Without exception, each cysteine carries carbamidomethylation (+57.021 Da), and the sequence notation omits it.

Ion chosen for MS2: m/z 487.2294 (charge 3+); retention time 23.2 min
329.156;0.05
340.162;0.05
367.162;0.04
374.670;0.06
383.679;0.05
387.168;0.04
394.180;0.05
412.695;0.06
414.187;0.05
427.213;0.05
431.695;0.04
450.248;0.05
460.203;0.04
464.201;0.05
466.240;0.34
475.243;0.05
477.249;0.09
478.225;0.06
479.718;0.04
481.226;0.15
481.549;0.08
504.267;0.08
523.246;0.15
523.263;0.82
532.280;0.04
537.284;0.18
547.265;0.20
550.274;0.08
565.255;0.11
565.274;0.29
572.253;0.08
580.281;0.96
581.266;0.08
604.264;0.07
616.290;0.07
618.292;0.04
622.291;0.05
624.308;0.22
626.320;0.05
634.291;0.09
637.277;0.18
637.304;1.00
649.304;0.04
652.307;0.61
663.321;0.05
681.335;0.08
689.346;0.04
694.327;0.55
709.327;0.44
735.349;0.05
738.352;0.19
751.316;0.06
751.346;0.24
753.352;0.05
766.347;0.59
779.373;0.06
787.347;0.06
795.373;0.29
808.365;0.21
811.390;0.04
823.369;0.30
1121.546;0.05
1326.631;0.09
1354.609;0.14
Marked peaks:
466.240	y4
523.263	y5 +G
580.281	y6 +G
637.304	y7 +G
694.327	y8 +G
751.346	y9 +G
808.365	y10 +G
565.274	b5
652.307	b6 +S
709.327	b7 +G
766.347	b8 +G
383.679	b8^2
823.369	b9 +G
1354.609	b15
547.265	b5-H2O
634.291	b6-H2O
374.670	b8-H2O^2
431.695	b10-H2O^2
460.203	b11-H2O^2
624.308	a6
681.335	a7
738.352	a8
795.373	a9
1326.631	a15
481.226	precursor-H2O^3
481.549	precursor-NH3^3
Sequence: SRFSSSGGGGGGGRFS, 99%
Formula: C59H90N22O22; Theoretical neutral mass: 1458.6600 Da; Bond coverage: 9 of 15; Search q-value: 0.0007; Source protein: Keratin, type I cytoskeletal 9 (KRT9, P35527); Protein's organism: Homo sapiens; Precursor neutral mass: 1458.666 Da; Specificity: one end was not made by the enzyme; Order taken from the database: S1-S5, G13-F15

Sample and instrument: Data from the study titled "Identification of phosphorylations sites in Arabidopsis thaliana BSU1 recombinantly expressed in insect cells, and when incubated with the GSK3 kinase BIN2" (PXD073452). The sample derives from Arabidopsis thaliana. The protease used was chymotrypsin.